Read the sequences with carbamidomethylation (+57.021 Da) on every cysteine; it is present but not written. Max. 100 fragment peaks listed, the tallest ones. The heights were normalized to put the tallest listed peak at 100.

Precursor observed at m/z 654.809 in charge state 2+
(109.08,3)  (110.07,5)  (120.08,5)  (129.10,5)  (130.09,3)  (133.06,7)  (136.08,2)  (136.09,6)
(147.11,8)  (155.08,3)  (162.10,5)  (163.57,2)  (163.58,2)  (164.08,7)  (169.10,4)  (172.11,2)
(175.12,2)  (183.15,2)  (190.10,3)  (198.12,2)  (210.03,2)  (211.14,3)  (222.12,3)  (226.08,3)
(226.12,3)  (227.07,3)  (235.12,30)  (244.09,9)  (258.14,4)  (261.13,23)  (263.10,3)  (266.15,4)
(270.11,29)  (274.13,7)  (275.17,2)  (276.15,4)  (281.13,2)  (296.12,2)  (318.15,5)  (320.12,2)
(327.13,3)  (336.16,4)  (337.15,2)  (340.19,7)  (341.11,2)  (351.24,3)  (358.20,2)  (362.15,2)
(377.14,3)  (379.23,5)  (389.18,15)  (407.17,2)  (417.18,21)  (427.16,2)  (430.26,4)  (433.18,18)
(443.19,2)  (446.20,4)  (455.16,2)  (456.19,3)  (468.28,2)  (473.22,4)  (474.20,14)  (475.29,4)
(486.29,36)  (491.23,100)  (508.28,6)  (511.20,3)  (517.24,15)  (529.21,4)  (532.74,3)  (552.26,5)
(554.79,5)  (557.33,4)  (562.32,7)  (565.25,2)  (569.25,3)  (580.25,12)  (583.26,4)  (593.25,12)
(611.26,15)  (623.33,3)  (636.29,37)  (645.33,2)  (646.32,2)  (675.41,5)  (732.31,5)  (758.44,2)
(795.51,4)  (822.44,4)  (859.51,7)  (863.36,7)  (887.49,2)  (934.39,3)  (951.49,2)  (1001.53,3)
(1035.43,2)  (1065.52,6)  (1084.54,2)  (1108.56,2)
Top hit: DQNEM[Oxidation]LSSLQK (good)
Explained intensity: 11% | Cleavages seen: 8 of 10 | From protein: Dystrophin (DMD, P11532) | Protein positions: 592-602
Fragment matches: 244.09 = b2 | 147.11 = y1 | 562.32 = y5 | 1065.52 = y9 | 129.10 = y1-H2O | 675.41 = y6 | 822.44 = y7 | 475.29 = y4 | 258.14 = y2-NH3 | 1001.53 = y9-CH4SO | 227.07 = b2-NH3 | 226.08 = b2-H2O | 130.09 = y1-NH3 | 951.49 = y8 | 275.17 = y2 | 887.49 = y8-CH4SO | 341.11 = b3-NH3 | 758.44 = y7-CH4SO

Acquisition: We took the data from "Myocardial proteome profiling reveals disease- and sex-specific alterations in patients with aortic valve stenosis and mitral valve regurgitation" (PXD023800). Origin (species): Homo sapiens. Recorded for this sample: run type: pooled QC; method: Q Exactive HF-X, label-free data-dependent acquisition, unfractionated. Enzymatic digestion was performed using trypsin. Fragmentation = HCD.